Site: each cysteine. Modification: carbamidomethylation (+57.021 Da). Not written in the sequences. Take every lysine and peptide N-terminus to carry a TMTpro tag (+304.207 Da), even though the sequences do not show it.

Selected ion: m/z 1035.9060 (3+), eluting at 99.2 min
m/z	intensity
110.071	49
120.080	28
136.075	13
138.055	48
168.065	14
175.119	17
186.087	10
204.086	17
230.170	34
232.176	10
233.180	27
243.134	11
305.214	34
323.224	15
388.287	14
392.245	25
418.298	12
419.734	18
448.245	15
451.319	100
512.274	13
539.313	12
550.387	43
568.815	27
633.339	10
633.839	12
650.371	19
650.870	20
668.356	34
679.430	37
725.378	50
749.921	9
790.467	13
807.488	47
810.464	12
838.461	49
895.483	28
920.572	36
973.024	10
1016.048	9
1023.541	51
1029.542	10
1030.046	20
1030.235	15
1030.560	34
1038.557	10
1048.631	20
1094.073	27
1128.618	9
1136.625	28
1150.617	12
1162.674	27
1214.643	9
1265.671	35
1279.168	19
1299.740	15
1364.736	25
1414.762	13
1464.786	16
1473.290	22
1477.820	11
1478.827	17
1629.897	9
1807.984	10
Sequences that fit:
* SFEGLGQLEVLTLDHNQLQEVK	secure
Modified residues: only the fixed ones; Molecular formula: C126[13C]14H227N31[15N]4O43; Mass error: -1.3 ppm; Bonds covered: 20 of 21; Source protein: Insulin-like growth factor-binding protein complex acid labile subunit (IGFALS, P35858); Location: 333-354; Taxon: Homo sapiens; Precursor neutral mass: 3104.696 Da; Order not shown by the fragments: T12-L13
Matched peaks: y1 +K at 451.319; y2 +V at 550.387; y3 +E at 679.430; y4 +Q at 807.488; y5 +L at 920.572; y6 +Q at 1048.631; y7 +N at 1162.674; y8 +H at 1299.740; y8 2+ at 650.371; y9 +D at 1414.762; b1 +S at 392.245; b2 +F at 539.313; b3 +E at 668.356; b4 +G at 725.378; b5 +L at 838.461; b6 +G at 895.483; b7 +Q at 1023.541; b8 +L at 1136.625; b9 +E at 1265.671; b10 +V at 1364.736; b11 +L at 1477.820; b16 2+ at 1029.542; y4-NH3 at 790.467; a5 at 810.464; p-NH3 3+ at 1030.235; internal GQ at 186.087; internal LE at 243.134; imm H at 110.071; imm F at 120.080; tag ion at 305.214; y8 2+ 13C at 650.870; b16 2+ 13C at 1030.046; p-NH3 3+ 13C at 1030.560; b11 13C at 1478.827

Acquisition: The sample comes from Homo sapiens. Proteins were cut into peptides with trypsin. The spectra come from Orbitrap Exploris 480, and fragmentation was by HCD.